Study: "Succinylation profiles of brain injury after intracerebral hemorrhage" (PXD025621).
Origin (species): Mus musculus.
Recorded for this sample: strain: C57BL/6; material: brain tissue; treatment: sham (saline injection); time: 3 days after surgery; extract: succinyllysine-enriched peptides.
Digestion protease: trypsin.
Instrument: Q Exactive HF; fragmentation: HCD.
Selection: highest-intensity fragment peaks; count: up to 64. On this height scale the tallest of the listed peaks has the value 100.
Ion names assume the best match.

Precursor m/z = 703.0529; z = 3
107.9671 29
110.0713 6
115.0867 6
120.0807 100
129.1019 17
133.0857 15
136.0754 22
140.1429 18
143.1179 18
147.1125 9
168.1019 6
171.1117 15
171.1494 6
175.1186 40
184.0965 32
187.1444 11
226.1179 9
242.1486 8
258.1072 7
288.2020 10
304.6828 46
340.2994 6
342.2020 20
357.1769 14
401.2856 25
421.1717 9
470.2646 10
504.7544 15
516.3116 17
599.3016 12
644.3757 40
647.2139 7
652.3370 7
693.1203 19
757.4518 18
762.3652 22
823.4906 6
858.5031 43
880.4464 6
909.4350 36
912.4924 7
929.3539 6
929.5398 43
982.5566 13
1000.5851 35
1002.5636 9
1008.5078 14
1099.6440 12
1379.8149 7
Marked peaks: 120.0807 -> imm(F); 136.0754 -> imm(Y); 143.1179 -> int(VA-CO); 171.1117 -> int(VA); 175.1186 -> y1+; 242.1486 -> int(LQ); 258.1072 -> int(QE); 288.2020 -> y2+; 342.2020 -> b2+; 357.1769 -> int(K(succ)Q); 401.2856 -> y3+; 421.1717 -> int(QEY); 470.2646 -> b3+; 504.7544 -> b7++; 516.3116 -> y4+; 599.3016 -> b4+; 644.3757 -> y5+; 757.4518 -> y6+; 762.3652 -> b5+; 858.5031 -> y7+; 909.4350 -> b6+; 929.5398 -> y8+; 982.5566 -> y9-H2O+; 1000.5851 -> y9+; 1008.5078 -> b7+; 1099.6440 -> y10+
Candidate: LK(succ)QEYFVVAATLQDIIR
Chance of being right: 99%
Mods: succinylation on K2
Share of listed intensity explained: 68%
Bond coverage: 15 of 16
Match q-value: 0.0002
Precursor neutral mass: 2106.137 Da
Order not shown by the fragments: L1-K2